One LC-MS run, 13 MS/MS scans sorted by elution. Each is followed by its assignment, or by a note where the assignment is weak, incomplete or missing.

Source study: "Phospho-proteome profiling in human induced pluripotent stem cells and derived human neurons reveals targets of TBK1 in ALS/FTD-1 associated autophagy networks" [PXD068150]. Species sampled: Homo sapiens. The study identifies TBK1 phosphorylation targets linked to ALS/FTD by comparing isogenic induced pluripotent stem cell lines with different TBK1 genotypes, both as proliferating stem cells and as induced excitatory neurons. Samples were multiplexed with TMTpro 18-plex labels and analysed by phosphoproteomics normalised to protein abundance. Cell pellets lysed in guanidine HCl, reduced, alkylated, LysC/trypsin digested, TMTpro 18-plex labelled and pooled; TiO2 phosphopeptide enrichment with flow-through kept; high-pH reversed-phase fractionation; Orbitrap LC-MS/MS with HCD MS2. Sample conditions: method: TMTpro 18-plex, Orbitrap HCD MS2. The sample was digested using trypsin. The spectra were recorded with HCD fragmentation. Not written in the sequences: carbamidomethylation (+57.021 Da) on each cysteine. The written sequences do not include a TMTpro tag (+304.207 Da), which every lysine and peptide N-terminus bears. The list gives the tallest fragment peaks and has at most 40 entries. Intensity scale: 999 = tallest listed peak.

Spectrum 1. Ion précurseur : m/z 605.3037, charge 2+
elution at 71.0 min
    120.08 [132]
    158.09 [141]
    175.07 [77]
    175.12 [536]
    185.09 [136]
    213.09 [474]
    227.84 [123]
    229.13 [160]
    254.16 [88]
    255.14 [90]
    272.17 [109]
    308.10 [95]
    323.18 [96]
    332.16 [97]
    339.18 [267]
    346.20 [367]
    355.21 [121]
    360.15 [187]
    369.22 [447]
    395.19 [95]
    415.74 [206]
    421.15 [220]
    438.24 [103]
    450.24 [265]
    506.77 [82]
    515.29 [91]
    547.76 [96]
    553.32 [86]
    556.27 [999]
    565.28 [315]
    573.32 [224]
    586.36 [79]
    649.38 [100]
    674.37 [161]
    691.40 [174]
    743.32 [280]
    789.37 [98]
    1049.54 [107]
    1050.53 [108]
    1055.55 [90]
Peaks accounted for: y1 175.12; y2 272.17; y3 369.22; b3 743.32; y1-17 158.09; y2-18 254.16; y2-17 255.14
Best match: QET[Phospho]PPPR via the M+1 peak
How sure: 0.98
Cleavages seen: 4 of 6; Protein: Pleckstrin homology domain-containing family A member 4 (PLEKHA4, Q9H4M7); Location: 716-722; Taxon: Homo sapiens; Precursor neutral mass: 1208.593 Da (M+1 peak)

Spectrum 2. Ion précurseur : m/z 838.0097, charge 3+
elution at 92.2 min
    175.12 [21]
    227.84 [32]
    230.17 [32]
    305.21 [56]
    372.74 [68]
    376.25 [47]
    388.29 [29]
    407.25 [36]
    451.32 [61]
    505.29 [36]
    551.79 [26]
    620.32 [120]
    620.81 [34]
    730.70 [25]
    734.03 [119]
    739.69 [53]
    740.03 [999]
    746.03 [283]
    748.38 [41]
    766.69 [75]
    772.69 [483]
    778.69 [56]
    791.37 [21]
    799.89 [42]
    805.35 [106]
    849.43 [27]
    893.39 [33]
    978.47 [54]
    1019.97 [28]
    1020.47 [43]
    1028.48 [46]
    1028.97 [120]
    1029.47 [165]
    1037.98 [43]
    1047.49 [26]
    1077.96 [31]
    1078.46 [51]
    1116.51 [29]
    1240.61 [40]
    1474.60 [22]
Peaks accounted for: y1 451.32; y3^2+ 372.74; b1 376.25; b2 505.29; b3 620.32; b4 748.38; b5 849.43; b6 978.47; y4-98^2+ 407.25; y6-98^2+ 551.79; b7-98 1047.49; parent-98^3+ 805.35; tag ion 305.21
Best match: AEDQTES[Phospho]S[Phospho]CES[Phospho]HRK
How sure: 0.98
Cleavages seen: 8 of 13; Protein: Multiple myeloma tumor-associated protein 2 (MMTAG2, Q9BU76); Location: 171-184; Taxon: Homo sapiens; Precursor neutral mass: 2511.007 Da

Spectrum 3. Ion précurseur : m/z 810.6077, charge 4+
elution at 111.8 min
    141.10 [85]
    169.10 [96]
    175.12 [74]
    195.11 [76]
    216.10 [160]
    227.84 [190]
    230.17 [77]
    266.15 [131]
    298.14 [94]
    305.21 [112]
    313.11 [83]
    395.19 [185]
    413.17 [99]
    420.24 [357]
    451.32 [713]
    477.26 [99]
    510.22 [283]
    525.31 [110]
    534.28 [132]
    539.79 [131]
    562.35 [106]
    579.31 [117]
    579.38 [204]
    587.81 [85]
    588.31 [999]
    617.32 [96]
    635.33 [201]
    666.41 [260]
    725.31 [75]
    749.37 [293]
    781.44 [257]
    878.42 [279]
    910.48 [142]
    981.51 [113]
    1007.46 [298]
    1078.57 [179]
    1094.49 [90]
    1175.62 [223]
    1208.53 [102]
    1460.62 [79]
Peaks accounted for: y1 451.32; y2 579.38; y3 666.41; y4 781.44; y5 910.48; y6 981.51; y7 1078.57; y7^2+ 539.79; y8 1175.62; y8^2+ 588.31; b1 420.24; b2 477.26; b3 534.28; y2-17 562.35; y8-18^2+ 579.31; b4-98 617.32; int PA-28 141.10; int PA 169.10; int PP 195.11; int NT 216.10; int PPA 266.15; int PAE 298.14; int PPAE 395.19; int PAED 413.17; int PPAED 510.22; tag ion 305.21
Best match: N[Deamidated]GGT[Phospho]NEESNSSGNTNTDPPAEDSQK
How sure: 0.90
Cleavages seen: 11 of 24; Protein: Trimethylguanosine synthase (TGS1, Q96RS0); Location: 367-391; Taxon: Homo sapiens; Precursor neutral mass: 3238.402 Da

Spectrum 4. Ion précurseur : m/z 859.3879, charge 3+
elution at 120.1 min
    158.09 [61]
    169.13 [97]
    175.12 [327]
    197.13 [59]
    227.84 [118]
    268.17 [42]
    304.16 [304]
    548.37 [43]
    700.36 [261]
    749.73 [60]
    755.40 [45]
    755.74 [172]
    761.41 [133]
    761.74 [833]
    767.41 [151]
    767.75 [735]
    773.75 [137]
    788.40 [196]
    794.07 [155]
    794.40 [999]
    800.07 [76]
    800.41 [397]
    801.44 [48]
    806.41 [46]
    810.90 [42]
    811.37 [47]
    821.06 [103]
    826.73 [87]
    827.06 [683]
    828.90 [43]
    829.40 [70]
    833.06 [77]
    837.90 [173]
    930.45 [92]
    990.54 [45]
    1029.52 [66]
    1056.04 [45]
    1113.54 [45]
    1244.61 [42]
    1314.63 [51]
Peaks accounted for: y1 175.12; y2 304.16; y6 700.36; y7 829.40; y8 930.45; y9 1029.52; y12 1244.61; y1-17 158.09; parent-98^3+ 826.73
Best match: RS[Phospho]S[Phospho]TLRS[Phospho]GASVTEPVAEER
How sure: 0.20
Next best: RS[Phospho]ST[Phospho]LRS[Phospho]GASVTEPVAEER (prob. 0.15); RSS[Phospho]T[Phospho]LRS[Phospho]GASVTEPVAEER (prob. 0.10); RS[Phospho]S[Phospho]T[Phospho]LRSGASVTEPVAEER (prob. 0.05); something unlisted (prob. 0.50)
Precursor neutral mass: 2575.142 Da

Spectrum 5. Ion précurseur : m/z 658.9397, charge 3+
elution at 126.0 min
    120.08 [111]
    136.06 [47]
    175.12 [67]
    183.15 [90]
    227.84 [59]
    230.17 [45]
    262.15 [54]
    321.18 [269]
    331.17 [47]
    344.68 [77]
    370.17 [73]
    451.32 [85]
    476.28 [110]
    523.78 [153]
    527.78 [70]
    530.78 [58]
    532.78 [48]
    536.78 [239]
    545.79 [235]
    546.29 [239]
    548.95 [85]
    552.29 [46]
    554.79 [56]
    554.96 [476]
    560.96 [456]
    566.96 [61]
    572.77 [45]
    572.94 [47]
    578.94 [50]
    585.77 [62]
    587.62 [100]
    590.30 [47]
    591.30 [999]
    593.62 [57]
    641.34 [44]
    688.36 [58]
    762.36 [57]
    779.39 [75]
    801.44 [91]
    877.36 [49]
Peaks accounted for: y1 175.12; y2 262.15; y6^2+ 370.17; b2 476.28; b3 591.30; b4 688.36; b5 801.44; y3-98 331.17; y6-98 641.34; y6-98^2+ 321.18
Best match: GNDPLTS[Phospho]S[Phospho]PGRS[Phospho]SR
How sure: 0.60
Next best: GNDPLT[Phospho]SS[Phospho]PGRS[Phospho]SR (prob. 0.25); GNDPLTS[Phospho]S[Phospho]PGRSS[Phospho]R (prob. 0.05)
Protein: DNA replication licensing factor MCM2 (MCM2, P49736); Location: 20-33; Taxon: Homo sapiens; Precursor neutral mass: 1973.797 Da

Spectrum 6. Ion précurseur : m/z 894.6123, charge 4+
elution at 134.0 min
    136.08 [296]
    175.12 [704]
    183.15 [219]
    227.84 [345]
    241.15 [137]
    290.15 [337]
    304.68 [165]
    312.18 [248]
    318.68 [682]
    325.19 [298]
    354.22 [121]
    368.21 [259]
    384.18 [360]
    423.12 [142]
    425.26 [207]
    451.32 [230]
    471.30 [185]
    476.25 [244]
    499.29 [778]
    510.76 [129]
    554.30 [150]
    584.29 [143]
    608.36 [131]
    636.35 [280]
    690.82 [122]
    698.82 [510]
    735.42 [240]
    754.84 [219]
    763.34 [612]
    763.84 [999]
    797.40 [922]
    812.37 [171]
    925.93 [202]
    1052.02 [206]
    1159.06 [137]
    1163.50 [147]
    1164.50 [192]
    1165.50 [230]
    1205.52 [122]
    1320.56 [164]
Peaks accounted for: y1 175.12; y2 312.18; y3 425.26; y4 554.30; b2 499.29; b3 636.35; b3^2+ 318.68; b4 735.42; b4^2+ 368.21; b6^2+ 476.25; b8^2+ 584.29; b10^2+ 698.82; b11^2+ 763.34; b7-18^2+ 510.76; a2 471.30; a3 608.36; int PLN 325.19; b11^2+ 13C 763.84
Best match: GHHVTDSENDEPLNLNAS[Phospho]DS[Phospho]ES[Phospho]EELHR
How sure: 0.80
Next best: something unlisted (prob. 0.20)
Precursor neutral mass: 3574.420 Da

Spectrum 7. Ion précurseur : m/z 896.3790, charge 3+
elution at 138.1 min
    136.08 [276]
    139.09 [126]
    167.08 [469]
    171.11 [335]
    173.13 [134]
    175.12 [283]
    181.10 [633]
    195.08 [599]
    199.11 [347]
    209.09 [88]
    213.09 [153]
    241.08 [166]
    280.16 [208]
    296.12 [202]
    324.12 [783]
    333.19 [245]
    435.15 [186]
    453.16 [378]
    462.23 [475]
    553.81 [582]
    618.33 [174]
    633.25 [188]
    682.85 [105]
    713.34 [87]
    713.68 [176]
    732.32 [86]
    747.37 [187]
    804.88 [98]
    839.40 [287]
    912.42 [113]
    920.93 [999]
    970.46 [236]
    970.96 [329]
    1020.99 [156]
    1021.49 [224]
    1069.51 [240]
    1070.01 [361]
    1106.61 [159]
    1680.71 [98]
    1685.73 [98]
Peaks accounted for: y1 175.12; y5 633.25; b7 1106.61; Y immonium 136.08
Best match: NLDFQALEETTEY[Phospho]DGGY[Phospho]TR via the M+1 peak
How sure: 0.20
Next best: T[Phospho]CECRPGMICATSATNSCAR (prob. 0.10); NLDFQALEETTEY[Phospho]DGGYT[Phospho]R via the M+1 peak (prob. 0.05); something unlisted (prob. 0.65)
Precursor neutral mass: 2686.115 Da (M+1 peak)

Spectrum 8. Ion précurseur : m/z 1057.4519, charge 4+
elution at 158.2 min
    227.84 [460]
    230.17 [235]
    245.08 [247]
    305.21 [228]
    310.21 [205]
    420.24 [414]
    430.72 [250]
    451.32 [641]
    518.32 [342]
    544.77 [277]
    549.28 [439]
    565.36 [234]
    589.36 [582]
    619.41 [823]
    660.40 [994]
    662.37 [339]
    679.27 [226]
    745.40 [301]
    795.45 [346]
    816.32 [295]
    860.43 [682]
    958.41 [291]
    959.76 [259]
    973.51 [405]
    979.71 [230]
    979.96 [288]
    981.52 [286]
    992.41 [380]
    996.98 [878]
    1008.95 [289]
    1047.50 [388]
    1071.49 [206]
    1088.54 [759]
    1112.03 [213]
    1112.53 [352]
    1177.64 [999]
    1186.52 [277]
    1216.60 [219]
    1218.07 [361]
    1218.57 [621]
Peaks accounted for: y1 451.32; y2 565.36; y4 795.45; y6 981.52; y8 1177.64; y15^2+ 996.98; y16^2+ 1047.50; y17^2+ 1112.03; b1 420.24; b2 549.28; b3 662.37; b5 958.41; b6 1071.49; b7 1186.52; y19-98^2+ 1218.07; b4-98 745.40; b5-98 860.43; b6-98 973.51; b7-98 1088.54; b8-98 1216.60; int PEGEEH 679.27; tag ion 305.21; y17^2+ 13C 1112.53; y19-98^2+ 13C 1218.57
Best match: DELT[Phospho]DLDQS[Phospho]NVT[Phospho]EETPEGEEHHPVADTENK
How sure: 0.75
Next best: DELT[Phospho]DLDQS[Phospho]NVTEET[Phospho]PEGEEHHPVADTENK (prob. 0.15)
Protein: Isoform 3 of SERPINE1 mRNA-binding protein 1 (SERBP1, Q8NC51-3); Location: 229-258; Taxon: Homo sapiens; Precursor neutral mass: 4225.778 Da

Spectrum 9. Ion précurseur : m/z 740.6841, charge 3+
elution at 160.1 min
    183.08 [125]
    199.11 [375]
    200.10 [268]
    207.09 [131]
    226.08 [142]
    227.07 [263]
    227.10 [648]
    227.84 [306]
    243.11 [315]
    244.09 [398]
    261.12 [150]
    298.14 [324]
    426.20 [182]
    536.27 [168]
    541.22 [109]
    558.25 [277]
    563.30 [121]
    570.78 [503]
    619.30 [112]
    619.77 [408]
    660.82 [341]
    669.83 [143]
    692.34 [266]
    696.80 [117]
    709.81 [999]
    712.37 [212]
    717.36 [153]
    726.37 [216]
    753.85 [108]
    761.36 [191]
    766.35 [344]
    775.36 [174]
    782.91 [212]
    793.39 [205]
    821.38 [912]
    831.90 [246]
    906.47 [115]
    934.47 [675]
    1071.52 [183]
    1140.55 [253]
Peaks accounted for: y2 261.12; y5 558.25; b2 563.30; b3 692.34; b4 821.38; b5 934.47; b6 1071.52; b6^2+ 536.27; b7^2+ 619.77; b10^2+ 775.36; b11^2+ 831.90; y2-18 243.11; y2-17 244.09; y5-17 541.22; b7-98 1140.55; b7-98^2+ 570.78; b8-98^2+ 619.30; b9-98^2+ 669.83; b9-18^2+ 709.81; b10-98^2+ 726.37; b10-18^2+ 766.35; b11-98^2+ 782.91; a4 793.39; a5 906.47; int PT 199.11; int AQ 200.10; int PE 227.10; int PEA 298.14; int PEAQ 426.20
Best match: EEEEIHS[Phospho]PTLLPEAQN
How sure: 0.99
Cleavages seen: 9 of 15; Protein: Protein lin-28 homolog A (LIN28A, Q9H9Z2); Location: 194-209; Taxon: Homo sapiens; Precursor neutral mass: 2219.030 Da

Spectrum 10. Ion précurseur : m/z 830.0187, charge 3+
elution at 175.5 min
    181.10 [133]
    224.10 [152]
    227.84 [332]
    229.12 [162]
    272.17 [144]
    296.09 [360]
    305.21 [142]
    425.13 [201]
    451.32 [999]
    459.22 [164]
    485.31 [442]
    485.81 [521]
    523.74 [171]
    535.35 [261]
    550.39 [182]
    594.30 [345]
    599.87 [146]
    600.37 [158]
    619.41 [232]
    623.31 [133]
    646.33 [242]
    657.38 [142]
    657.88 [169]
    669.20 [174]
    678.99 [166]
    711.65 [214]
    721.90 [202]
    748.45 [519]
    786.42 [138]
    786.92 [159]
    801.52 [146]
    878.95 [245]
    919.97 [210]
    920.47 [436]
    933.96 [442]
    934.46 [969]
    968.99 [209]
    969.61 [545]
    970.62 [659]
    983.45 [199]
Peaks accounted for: y1 451.32; y2 550.39; b3 594.30; y3-98 619.41; y4-98 748.45; tag ion 305.21
Best match: SSDT[Phospho]S[Phospho]GNEASEIES[Phospho]VK
How sure: 0.35
Next best: SSDTS[Phospho]GNEAS[Phospho]EIES[Phospho]VK (prob. 0.25); SSDT[Phospho]SGNEAS[Phospho]EIES[Phospho]VK (prob. 0.20); something unlisted (prob. 0.20)
Precursor neutral mass: 2487.034 Da

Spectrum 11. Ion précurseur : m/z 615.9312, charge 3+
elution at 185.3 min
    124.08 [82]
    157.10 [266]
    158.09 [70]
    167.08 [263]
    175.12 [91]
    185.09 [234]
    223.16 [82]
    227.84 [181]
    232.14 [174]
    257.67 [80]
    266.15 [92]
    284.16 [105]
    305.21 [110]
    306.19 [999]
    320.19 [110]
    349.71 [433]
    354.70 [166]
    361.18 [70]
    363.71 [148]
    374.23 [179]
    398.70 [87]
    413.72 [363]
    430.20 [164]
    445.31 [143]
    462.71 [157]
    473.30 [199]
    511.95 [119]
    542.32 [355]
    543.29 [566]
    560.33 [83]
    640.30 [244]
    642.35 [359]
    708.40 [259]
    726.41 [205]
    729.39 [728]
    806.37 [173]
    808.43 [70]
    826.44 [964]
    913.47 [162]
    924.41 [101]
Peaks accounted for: y1 175.12; y2 232.14; y3 361.18; y8 924.41; y8^2+ 462.71; y1-17 158.09; y4-98 430.20; y6-98 642.35; y7-98 729.39; y8-98 826.44; y8-98^2+ 413.72; y9-98 913.47; b2-98 473.30; b3-98 640.30; a2 543.29; int PS-28 157.10; int PS-18 167.08; int PS 185.09; int PSV-18 266.15; int PSV 284.16; tag ion 305.21
Best match: S[Phospho]VS[Phospho]PSPSVLS[Phospho]EGR
How sure: 0.60
Next best: S[Phospho]VSPS[Phospho]PSVLS[Phospho]EGR (prob. 0.35)
Protein: Calcium-dependent secretion activator 2 (CADPS2, Q86UW7); Location: 56-68; Taxon: Homo sapiens; Precursor neutral mass: 1844.772 Da

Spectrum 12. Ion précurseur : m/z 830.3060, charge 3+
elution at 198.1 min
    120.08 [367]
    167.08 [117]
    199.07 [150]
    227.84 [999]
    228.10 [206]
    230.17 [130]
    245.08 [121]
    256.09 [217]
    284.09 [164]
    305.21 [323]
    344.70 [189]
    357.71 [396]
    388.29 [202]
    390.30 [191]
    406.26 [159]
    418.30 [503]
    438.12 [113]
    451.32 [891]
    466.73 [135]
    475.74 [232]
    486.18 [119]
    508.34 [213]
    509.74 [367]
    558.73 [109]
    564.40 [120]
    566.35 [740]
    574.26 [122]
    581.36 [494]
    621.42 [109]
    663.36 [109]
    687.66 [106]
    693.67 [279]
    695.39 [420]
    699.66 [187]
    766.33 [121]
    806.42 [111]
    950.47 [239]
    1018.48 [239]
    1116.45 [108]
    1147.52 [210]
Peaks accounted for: y1 451.32; y2 566.35; y3 695.39; b1 418.30; b2 581.36; y4-18 806.42; y6-98 950.47; y6-98^2+ 475.74; a1 390.30; tag ion 305.21
Best match: IYS[Phospho]S[Phospho]DS[Phospho]DEGS[Phospho]EEDK
How sure: 0.75
Next best: something unlisted (prob. 0.25)
Precursor neutral mass: 2487.896 Da

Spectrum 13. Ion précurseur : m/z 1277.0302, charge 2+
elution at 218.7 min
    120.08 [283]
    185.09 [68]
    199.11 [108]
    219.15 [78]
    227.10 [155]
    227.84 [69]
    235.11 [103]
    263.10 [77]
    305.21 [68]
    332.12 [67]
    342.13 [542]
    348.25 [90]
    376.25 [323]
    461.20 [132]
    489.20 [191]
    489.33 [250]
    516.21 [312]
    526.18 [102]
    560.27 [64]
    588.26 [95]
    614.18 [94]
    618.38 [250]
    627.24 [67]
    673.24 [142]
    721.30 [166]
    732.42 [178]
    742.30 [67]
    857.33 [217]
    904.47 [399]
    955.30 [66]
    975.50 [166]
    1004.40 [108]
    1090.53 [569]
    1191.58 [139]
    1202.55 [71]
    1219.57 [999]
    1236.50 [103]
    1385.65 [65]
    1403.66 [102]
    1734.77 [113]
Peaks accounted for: y6 721.30; b1 376.25; b2 489.33; b3 618.38; b4 732.42; b6 904.47; b7 975.50; b8 1090.53; b9 1219.57; b11 1403.66; y11-98 1236.50; b9-17 1202.55; b11-18 1385.65; b14-98 1734.77; a1 348.25; a9 1191.58; int PS 185.09; int EP-28 199.11; int EP 227.10; int SF 235.11; int DF 263.10; int DEP 342.13; int EPSF 461.20; int PEDF 489.20; int PEDFV 588.26; int PSFS[Phospho]D 614.18; F immonium 120.08; tag ion 305.21
Best match: ALENGDADEPSFS[Phospho]DPEDFVD
How sure: 0.90
Next best: ALENGDADEPS[Phospho]FSDPEDFVD (prob. 0.10)
Cleavages seen: 10 of 19; Protein: Eukaryotic translation initiation factor 3 subunit B (EIF3B, P55884); Location: 142-161; Taxon: Homo sapiens; Precursor neutral mass: 2552.046 Da